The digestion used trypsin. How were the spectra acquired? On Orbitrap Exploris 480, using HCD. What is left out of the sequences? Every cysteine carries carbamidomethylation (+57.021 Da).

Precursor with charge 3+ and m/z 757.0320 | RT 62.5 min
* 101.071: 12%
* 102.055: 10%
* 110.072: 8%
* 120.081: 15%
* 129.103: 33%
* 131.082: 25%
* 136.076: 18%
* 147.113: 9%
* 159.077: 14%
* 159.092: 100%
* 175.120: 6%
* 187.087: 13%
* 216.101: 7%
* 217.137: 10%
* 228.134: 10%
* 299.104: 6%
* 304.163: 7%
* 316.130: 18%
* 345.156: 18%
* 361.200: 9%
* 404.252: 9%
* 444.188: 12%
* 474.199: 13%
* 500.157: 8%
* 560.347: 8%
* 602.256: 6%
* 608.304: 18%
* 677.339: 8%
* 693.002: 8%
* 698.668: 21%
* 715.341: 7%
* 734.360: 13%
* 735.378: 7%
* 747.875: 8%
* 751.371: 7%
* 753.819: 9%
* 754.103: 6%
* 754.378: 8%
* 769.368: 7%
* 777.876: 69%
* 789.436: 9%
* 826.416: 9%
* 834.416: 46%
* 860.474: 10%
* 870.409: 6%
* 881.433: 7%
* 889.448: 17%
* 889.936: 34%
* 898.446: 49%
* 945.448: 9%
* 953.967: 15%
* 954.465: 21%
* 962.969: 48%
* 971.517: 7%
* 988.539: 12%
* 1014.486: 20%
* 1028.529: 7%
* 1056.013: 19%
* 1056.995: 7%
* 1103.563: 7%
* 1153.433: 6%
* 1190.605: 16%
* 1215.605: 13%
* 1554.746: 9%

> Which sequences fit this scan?
1. SAWEQISNYSDQATQGVKEK (firm)

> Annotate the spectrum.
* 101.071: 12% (imm(Q))
* 102.055: 10% (imm(E))
* 110.072: 8% (?)
* 120.081: 15% (?)
* 129.103: 33% (y1-H2O+)
* 131.082: 25% (a2+)
* 136.076: 18% (imm(Y))
* 147.113: 9% (y1+)
* 159.077: 14% (b2+)
* 159.092: 100% (imm(W))
* 175.120: 6% (?)
* 187.087: 13% (?)
* 216.101: 7% (?)
* 217.137: 10% (?)
* 228.134: 10% (?)
* 299.104: 6% (?)
* 304.163: 7% (?)
* 316.130: 18% (internal-WE)
* 345.156: 18% (b3+)
* 361.200: 9% (?)
* 404.252: 9% (y3+)
* 444.188: 12% (internal-WEQ)
* 474.199: 13% (b4+)
* 500.157: 8% (?)
* 560.347: 8% (y5+)
* 602.256: 6% (b5+)
* 608.304: 18% (?)
* 677.339: 8% (y12++)
* 693.002: 8% (?)
* 698.668: 21% (?)
* 715.341: 7% (b6+)
* 734.360: 13% (y13++)
* 735.378: 7% (?)
* 747.875: 8% (?)
* 751.371: 7% (?)
* 753.819: 9% (?)
* 754.103: 6% (?)
* 754.378: 8% (?)
* 769.368: 7% (y14-NH3++)
* 777.876: 69% (y14++)
* 789.436: 9% (?)
* 826.416: 9% (?)
* 834.416: 46% (y15++)
* 860.474: 10% (?)
* 870.409: 6% (?)
* 881.433: 7% (?)
* 889.448: 17% (y16-H2O++)
* 889.936: 34% (y16-NH3++)
* 898.446: 49% (y16++)
* 945.448: 9% (?)
* 953.967: 15% (y17-H2O++)
* 954.465: 21% (y17-NH3++)
* 962.969: 48% (y17++)
* 971.517: 7% (y9-NH3+)
* 988.539: 12% (y9+)
* 1014.486: 20% (?)
* 1028.529: 7% (?)
* 1056.013: 19% (y18++)
* 1056.995: 7% (?)
* 1103.563: 7% (y10+)
* 1153.433: 6% (?)
* 1190.605: 16% (y11+)
* 1215.605: 13% (?)
* 1554.746: 9% (y14+)

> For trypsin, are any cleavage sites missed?
1 missed: after K18.